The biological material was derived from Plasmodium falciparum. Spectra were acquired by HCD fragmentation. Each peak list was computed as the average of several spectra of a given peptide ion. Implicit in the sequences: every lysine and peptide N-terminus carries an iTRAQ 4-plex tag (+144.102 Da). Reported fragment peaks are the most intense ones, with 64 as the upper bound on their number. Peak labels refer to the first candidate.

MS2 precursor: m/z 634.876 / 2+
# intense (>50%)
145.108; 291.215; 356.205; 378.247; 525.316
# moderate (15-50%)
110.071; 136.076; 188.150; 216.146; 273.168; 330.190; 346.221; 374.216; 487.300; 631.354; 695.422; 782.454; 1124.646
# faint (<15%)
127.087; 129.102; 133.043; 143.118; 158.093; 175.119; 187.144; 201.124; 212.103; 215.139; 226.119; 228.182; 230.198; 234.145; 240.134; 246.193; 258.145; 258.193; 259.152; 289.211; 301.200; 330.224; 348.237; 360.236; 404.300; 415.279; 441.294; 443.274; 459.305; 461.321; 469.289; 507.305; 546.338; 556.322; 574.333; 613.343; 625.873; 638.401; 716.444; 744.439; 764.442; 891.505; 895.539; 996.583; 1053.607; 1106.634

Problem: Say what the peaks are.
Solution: 145.108 is intact tag; 187.144 is int. TI-CO; 188.150 is a1; 201.124 is int. IS; 215.139 is int. TI; 216.146 is b1; 240.134 is int. ISG-H2O; 258.145 is int. ISG; 259.152 is int. ISG 13C; 273.168 is b2; 291.215 is y1; 346.221 is a3; 356.205 is b3-H2O; 360.236 is y2-H2O; 374.216 is b3; 378.247 is y2; 459.305 is a4; 469.289 is b4-H2O; 487.300 is b4; 507.305 is y3-H2O; 525.316 is y3; 546.338 is a5; 556.322 is b5-H2O; 574.333 is b5; 613.343 is b6-H2O; 625.873 is p-H2O++; 631.354 is b6; 638.401 is y4; 695.422 is y5; 716.444 is a7; 744.439 is b7; 764.442 is y6-H2O; 782.454 is y6; 891.505 is b8; 895.539 is y7; 996.583 is y8; 1053.607 is y9

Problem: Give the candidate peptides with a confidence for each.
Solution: AGTISGIFSK
Confidence: confident

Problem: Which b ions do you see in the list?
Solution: b1, b2, b3, b4, b5, b6, b7 and b8.

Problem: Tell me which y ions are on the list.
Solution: y1, y2, y3, y4, y5, y6, y7, y8 and y9.